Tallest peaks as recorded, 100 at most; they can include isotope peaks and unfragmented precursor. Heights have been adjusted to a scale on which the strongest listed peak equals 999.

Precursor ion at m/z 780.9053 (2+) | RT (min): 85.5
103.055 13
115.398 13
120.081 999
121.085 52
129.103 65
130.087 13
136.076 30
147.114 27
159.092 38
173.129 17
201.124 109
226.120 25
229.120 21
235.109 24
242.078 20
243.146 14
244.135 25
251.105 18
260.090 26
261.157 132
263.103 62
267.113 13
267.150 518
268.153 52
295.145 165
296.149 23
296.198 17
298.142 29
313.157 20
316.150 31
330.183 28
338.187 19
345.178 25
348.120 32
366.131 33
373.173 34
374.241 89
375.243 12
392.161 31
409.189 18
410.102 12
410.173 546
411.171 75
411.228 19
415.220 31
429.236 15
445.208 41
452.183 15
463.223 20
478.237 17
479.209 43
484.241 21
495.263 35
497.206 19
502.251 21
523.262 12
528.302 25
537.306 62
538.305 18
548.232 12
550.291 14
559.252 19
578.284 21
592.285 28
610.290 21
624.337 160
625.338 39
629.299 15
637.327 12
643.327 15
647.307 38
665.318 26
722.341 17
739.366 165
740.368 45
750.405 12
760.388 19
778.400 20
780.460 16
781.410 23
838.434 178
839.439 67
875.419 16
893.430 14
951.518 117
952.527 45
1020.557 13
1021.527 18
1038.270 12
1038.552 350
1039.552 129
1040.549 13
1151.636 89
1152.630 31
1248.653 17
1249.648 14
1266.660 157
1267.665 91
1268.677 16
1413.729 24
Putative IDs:
1. FFDISLVDSYLNK [99%]
Mods: none; Elemental formula: C74H109N15O22; Calculated mass: 1559.7872 Da; Share of listed intensity explained: 84%; Bond coverage: 12 of 12; Order taken from the database: none
Identified fragments:
immonium F	120.081
immonium F 13C	121.085
y1-H2O	129.103
y1-NH3	130.087
immonium Y	136.076
y1	147.114
internal IS-CO	173.129
internal IS	201.124
internal DI	229.120
internal FD-CO	235.109
y2-H2O	243.146
internal SY	251.105
y2	261.157
internal FD	263.103
a2	267.150
a2 13C	268.153
b2	295.145
b2 13C	296.149
internal DIS-H2O	298.142
internal DIS	316.150
internal DSY-H2O	348.120
internal DSY	366.131
y3	374.241
y3 13C	375.243
b3-H2O	392.161
b3	410.173
internal SLVD	415.220
internal DISL	429.236
internal FDIS	463.223
a4	495.263
b4	523.262
y4	537.306
y4 13C	538.305
b5-H2O	592.285
b5	610.290
y5	624.337
y5 13C	625.338
y6-NH3	722.341
y6	739.366
y6 13C	740.368
y7	838.434
y7 13C	839.439
y8	951.518
y8 13C	952.527
y9-NH3	1021.527
y9	1038.552
y9 13C	1039.552
y9 13C2	1040.549
y10	1151.636
y10 13C	1152.630
y11-H2O	1248.653
y11-H2O 13C	1249.648
y11	1266.660
y11 13C	1267.665
y11 13C2	1268.677
y12	1413.729

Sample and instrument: The biological material was derived from Saccharomyces cerevisiae. Peptides were generated by digestion with trypsin. Fragmentation | HCD.